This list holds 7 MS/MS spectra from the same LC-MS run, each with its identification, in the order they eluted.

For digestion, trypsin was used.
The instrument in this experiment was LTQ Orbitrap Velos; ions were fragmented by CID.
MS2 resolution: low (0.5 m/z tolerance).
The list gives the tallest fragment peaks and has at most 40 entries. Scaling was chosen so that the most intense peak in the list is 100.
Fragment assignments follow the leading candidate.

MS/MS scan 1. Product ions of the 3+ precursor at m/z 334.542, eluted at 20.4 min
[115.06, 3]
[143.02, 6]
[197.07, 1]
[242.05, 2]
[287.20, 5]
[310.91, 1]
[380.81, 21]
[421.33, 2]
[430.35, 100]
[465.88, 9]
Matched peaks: 380.81: y7 2+, 430.35: y8 2+, 287.20: y8 3+, 465.88: y9 2+, 143.02: b2, 421.33: y8-H2O 2+, 115.06: a2
Potential peptides:
  AAVSSGIIKR [good, 90%]
Cleavages seen: 3 of 9

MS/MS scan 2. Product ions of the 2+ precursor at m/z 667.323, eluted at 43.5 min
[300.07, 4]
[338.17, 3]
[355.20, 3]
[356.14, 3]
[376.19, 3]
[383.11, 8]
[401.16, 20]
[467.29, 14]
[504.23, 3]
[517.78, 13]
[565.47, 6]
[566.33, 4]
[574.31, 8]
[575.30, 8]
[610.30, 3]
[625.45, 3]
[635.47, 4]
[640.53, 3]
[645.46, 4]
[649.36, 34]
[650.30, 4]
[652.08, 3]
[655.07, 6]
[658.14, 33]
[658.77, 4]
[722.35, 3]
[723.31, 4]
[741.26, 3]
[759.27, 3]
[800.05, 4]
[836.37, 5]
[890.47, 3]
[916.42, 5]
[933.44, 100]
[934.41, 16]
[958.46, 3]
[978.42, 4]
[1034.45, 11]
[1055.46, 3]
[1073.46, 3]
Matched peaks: 376.19: y3, 504.23: y4, 722.35: y6, 836.37: y7, 933.44: y8, 467.29: y8 2+, 1034.45: y9, 517.78: y9 2+, 574.31: y10 2+, 300.07: b3, 401.16: b4, 759.27: b7, 958.46: b9, 1073.46: b10, 916.42: y8-NH3, 383.11: b4-H2O, 741.26: b7-H2O, 1055.46: b10-H2O, 658.14: parent-H2O 2+, 934.41: y8 M+1
Potential peptides:
  ADLTPNFAQDNK [firm, 99%]
Cleavages seen: 9 of 11

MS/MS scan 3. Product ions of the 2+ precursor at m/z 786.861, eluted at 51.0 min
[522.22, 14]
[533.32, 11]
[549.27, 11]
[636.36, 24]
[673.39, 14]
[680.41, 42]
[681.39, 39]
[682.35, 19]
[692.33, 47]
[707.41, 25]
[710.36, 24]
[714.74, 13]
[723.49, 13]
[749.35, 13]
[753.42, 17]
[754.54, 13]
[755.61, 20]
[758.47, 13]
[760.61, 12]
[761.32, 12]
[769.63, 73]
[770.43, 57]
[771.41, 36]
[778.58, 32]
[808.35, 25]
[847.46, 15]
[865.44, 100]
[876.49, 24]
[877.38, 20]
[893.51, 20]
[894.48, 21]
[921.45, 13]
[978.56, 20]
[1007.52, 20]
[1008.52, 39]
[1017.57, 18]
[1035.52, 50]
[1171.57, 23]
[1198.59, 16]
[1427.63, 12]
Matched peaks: 533.32: y5, 680.41: y6, 893.51: y8, 1007.52: y9, 758.47: y13 2+, 876.49: y8-NH3, 549.27: b5-NH3
Potential peptides:
  GSEEYNNVFDTAVK [good, 90%]
Cleavages seen: 5 of 13

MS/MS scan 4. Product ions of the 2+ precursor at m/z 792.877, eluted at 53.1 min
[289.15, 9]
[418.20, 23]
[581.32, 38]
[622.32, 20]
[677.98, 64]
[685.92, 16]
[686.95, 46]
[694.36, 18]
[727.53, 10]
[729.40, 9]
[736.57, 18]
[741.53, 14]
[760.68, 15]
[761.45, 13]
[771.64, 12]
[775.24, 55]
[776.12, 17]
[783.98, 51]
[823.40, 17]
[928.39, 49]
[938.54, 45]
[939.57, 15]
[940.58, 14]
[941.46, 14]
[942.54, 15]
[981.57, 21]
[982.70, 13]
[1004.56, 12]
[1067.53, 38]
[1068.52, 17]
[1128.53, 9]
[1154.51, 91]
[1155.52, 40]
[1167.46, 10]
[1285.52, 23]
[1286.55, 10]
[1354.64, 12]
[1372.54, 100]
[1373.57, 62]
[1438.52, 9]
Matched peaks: 289.15: y3, 418.20: y4, 581.32: y5, 694.36: y6, 823.40: y7, 938.54: y8, 1067.53: y9, 1154.51: y10, 1285.52: y11, 1372.54: y12, 686.95: y12 2+, 736.57: y13 2+, 1004.56: b9, 1167.46: b10, 1438.52: b13, 1354.64: y12-H2O, 677.98: y12-H2O 2+, 727.53: y13-H2O 2+, 783.98: parent-H2O 2+, 939.57: y8 M+1, 1068.52: y9 M+1, 1155.52: y10 M+1, 1286.55: y11 M+1, 1373.57: y12 M+1
Potential peptides:
  LVSMSEDELYEAAK [firm, 99%]
Cleavages seen: 12 of 13

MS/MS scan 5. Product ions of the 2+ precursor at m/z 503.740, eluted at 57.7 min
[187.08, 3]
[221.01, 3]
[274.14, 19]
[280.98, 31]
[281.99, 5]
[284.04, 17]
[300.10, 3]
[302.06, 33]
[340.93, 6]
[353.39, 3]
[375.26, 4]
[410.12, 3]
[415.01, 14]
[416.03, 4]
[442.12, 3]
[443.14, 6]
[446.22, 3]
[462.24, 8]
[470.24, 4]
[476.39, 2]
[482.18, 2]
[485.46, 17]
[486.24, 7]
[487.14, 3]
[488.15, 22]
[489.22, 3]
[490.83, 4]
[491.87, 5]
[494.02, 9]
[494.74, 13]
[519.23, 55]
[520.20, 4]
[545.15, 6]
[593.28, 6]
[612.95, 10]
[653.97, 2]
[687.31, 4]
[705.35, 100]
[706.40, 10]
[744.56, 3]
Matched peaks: 274.14: y2, 375.26: y3, 462.24: y4, 519.23: y5, 705.35: y6, 446.22: y7 2+, 302.06: b2, 488.15: b3, 545.15: b4, 687.31: y6-H2O, 284.04: b2-H2O, 470.24: b3-H2O, 494.74: parent-H2O 2+, 489.22: b3 M+1, 520.20: y5 M+1, 706.40: y6 M+1
Potential peptides:
  DWWGSTVR [firm, 99%]
Cleavages seen: 6 of 7

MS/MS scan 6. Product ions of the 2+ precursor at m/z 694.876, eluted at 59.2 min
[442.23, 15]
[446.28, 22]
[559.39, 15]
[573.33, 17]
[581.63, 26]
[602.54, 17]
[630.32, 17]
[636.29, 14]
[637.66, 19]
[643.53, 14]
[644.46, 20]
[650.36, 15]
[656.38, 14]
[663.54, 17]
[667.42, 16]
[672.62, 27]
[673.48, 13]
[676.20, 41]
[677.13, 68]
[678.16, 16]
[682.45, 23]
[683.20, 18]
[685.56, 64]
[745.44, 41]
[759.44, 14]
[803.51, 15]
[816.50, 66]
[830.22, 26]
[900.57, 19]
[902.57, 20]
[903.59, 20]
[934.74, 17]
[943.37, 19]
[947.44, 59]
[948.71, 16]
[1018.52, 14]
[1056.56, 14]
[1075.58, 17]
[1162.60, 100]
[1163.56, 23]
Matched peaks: 446.28: y4, 559.39: y5, 630.32: y6, 745.44: y7, 816.50: y8, 947.44: y9, 1018.52: y10, 1075.58: y11, 1162.60: y12, 442.23: b5, 573.33: b6, 644.46: b7, 759.44: b8, 943.37: b10, 1056.56: b11, 685.56: parent-H2O 2+, 1163.56: y12 M+1
Potential peptides:
  LISGAMADAIIEGK [firm, 99%]
Cleavages seen: 10 of 13

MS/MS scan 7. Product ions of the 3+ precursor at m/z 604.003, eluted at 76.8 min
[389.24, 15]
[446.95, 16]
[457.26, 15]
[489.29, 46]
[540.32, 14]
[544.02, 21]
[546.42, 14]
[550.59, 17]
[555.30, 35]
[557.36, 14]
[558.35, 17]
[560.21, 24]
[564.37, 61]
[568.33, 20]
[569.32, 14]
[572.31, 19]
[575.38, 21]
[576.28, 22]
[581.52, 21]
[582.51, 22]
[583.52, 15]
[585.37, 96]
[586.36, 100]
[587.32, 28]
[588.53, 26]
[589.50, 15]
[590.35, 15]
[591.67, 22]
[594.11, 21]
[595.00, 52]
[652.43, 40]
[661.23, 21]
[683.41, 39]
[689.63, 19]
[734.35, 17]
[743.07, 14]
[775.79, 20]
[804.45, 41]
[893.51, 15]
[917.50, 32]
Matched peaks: 489.29: y5, 804.45: y8, 917.50: y9, 564.37: y11 2+, 555.30: b6, 683.41: b7, 893.51: b9, 652.43: b13-H2O 2+
Potential peptides:
  AAVEALQPIIDTVGGIDK [good, 90%]
Cleavages seen: 5 of 17